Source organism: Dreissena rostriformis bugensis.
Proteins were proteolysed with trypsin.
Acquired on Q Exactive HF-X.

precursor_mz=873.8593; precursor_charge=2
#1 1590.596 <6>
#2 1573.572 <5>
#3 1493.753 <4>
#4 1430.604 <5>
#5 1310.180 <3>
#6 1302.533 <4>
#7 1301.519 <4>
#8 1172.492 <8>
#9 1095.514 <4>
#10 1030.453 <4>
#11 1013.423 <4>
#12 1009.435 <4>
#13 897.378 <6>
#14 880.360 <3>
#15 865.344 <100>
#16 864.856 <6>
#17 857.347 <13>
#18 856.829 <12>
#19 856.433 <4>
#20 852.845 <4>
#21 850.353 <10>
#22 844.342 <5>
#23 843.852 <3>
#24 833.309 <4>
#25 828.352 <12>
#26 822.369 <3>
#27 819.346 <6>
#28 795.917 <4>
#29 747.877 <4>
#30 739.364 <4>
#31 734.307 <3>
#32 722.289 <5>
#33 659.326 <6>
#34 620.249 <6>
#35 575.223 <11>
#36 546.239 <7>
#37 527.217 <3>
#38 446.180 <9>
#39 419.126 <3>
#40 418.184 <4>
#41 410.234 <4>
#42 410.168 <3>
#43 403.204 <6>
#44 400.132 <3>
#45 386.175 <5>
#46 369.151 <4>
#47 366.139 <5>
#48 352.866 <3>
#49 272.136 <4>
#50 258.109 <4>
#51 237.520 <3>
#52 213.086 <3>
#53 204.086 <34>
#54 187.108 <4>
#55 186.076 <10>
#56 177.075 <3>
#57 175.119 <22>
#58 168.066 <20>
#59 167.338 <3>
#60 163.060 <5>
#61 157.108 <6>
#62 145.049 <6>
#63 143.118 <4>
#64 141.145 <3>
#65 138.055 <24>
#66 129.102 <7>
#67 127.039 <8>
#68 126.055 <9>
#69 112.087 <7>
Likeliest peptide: RC[Carbamidomethyl]EEFQYNGC[Carbamidomethyl]GGNR, 99%
Mods: carbamidomethylation on C2 and carbamidomethylation on C10
Monoisotopic mass: 1745.6998 Da
Error: +2.4 ppm
Bonds covered: 9 of 13
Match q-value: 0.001
Specificity: one end was not made by the enzyme
Residues the ladder does not order: C2-E3, G9-C10, G11-N13
Fragment matches: y1 at 175.119, y4 at 403.204, y6 at 620.249, y7 at 734.307, y8 at 897.378, y10 at 1172.492, y11 at 1301.519, y13 at 1590.596, b3 at 446.180, b4 at 575.223, b5 at 722.289, b6 at 850.353, b7 at 1013.423, y1-H2O at 157.108, y2-NH3 at 272.136, y4-NH3 at 386.175, y13-NH3 at 1573.572, b6-NH3 at 833.309, a3 at 418.184, precursor-H2O++ at 864.856, precursor-NH3++ at 865.344, imm. R-NH3 at 112.087, y11 iso1 at 1302.533